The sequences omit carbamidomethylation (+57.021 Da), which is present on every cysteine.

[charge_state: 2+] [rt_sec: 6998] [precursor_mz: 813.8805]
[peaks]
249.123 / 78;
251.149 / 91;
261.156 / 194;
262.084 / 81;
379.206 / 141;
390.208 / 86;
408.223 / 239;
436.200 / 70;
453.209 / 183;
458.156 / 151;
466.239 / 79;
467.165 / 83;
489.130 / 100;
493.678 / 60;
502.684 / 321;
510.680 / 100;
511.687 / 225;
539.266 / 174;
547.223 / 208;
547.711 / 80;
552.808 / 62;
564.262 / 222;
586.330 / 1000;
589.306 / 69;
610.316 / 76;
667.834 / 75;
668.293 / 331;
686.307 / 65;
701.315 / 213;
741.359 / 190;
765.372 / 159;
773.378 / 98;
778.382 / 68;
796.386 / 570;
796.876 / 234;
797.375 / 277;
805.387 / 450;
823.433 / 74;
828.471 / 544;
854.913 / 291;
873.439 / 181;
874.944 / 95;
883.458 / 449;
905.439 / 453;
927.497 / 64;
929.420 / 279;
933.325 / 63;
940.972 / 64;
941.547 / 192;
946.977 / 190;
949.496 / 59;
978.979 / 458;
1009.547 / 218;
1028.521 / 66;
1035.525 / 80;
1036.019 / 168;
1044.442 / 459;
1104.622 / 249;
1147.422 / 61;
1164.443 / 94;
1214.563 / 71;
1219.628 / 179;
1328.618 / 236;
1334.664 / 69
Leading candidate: LGQNGLDN[Deamidated]GFAMFNK
Posterior probability: 95%
Modifications: deamidation on N8
Monoisotopic mass: 1625.7508 Da
Mass error: -2.7 ppm
Explained intensity: 17%
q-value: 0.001
Protein: Peroxisomal acyl-coenzyme A oxidase 3 (Acox3, Q9EPL9)
Position in protein: 251-265
Measured neutral mass: 1625.746 Da
Annotation: 261.156 (y2), 408.223 (y3), 539.266 (y4), 929.420 (y8), 1044.442 (y9), 1214.563 (y11), 1328.618 (y12), 797.375 (y7-NH3), 453.209 (b5-NH3)

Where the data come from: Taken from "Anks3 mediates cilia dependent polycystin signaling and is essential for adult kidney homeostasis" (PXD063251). The sample under study is from Mus musculus. The proteins had been digested by trypsin. What were the spectra measured on? Q Exactive Plus.